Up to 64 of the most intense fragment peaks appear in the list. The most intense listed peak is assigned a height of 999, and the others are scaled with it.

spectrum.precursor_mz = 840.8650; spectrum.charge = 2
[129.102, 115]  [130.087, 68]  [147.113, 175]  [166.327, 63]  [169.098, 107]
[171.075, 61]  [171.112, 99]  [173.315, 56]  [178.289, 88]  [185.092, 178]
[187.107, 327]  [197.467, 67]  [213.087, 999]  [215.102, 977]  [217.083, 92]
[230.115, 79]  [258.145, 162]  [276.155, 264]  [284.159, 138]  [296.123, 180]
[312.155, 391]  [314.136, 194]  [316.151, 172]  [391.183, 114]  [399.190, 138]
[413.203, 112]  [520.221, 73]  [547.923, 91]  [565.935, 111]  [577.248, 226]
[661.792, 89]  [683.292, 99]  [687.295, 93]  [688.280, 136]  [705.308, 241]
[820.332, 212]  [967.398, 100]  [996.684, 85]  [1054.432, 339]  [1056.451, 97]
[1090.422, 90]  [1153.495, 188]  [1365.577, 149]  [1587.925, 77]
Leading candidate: VDTPDVSFDQGEDEK, 0.99
Chemical formula: C70H105N17O31 | Intensity explained: 82% | Cleavages seen: 13 of 14 | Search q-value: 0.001 | Precursor neutral mass: 1679.715 Da | Stretches of unproven order: V1-D2
What each peak is: y1 (147.113) | y2 (276.155) | y3 (391.183) | y4 (520.221) | y5 (577.248) | y6 (705.308) | y7 (820.332) | y8 (967.398) | y9 (1054.432) | y10 (1153.495) | y12 (1365.577) | y12++ (683.292) | b2 (215.102) | b3 (316.151) | b4 (413.203) | y1-H2O (129.102) | y1-NH3 (130.087) | y2-H2O (258.145) | y6-H2O (687.295) | y6-NH3 (688.280) | a2 (187.107) | PD-CO internal (185.092) | PD internal (213.087) | DT internal (217.083) | DTP-H2O internal (296.123) | PDV internal (312.155) | DTP internal (314.136) | PDVS internal (399.190)

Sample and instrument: The sample derives from Xenopus laevis. Recorded for this sample: material: egg extract replicating chromatin; fraction: band 06. Protease: trypsin. Note that the instrument was Orbitrap Fusion Lumos.